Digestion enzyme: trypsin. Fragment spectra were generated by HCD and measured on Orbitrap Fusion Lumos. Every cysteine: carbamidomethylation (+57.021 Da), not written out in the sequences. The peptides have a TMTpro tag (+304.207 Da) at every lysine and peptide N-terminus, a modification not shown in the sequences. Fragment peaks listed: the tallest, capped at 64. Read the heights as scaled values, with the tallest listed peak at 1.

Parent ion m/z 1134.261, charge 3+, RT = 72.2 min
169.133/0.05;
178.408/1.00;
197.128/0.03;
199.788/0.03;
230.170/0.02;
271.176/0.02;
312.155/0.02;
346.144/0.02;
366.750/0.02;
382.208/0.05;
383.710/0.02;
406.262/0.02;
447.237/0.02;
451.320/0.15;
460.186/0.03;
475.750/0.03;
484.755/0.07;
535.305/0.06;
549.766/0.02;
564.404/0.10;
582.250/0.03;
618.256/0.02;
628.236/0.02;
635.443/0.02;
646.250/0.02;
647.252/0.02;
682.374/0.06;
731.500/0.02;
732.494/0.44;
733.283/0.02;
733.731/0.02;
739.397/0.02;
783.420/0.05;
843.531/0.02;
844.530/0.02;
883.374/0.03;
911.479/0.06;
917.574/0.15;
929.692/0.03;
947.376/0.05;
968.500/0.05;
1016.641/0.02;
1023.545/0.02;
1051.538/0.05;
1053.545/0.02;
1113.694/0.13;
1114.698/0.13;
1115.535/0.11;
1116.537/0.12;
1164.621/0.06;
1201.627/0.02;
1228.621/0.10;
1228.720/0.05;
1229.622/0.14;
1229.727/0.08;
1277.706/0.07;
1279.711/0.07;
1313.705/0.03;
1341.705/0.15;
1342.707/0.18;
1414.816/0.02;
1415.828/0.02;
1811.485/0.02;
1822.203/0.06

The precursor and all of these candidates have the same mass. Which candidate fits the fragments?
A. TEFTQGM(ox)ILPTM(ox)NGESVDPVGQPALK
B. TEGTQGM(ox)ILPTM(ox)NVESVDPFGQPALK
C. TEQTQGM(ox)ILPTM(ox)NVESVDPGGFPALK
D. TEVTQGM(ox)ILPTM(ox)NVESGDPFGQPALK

(A)

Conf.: near certain
Interpreted peaks:
312.16 internal-VDP
346.14 internal-PTM(ox)
366.75 y4(2+)
382.21 internal-PVGQ
406.26 b1
451.32 y1
460.19 internal-PTM(ox)N
535.31 b2
564.40 y2
635.44 y3
646.25 internal-PTM(ox)NGE
682.37 b3
732.49 y4
783.42 b4
843.53 y5-17
844.53 y5-17 M+1
911.48 b5
917.57 y6
968.50 b6
1016.64 y7
1051.54 b7-64
1113.69 y8
1114.70 y8 M+1
1115.54 b7
1116.54 b7 M+1
1164.62 b8-64
1228.62 b8
1228.72 y9
1229.62 b8 M+1
1229.73 y9 M+1
1277.71 b9-64
1313.71 a9
1341.71 b9
1342.71 b9 M+1
1414.82 y11
1415.83 y11 M+1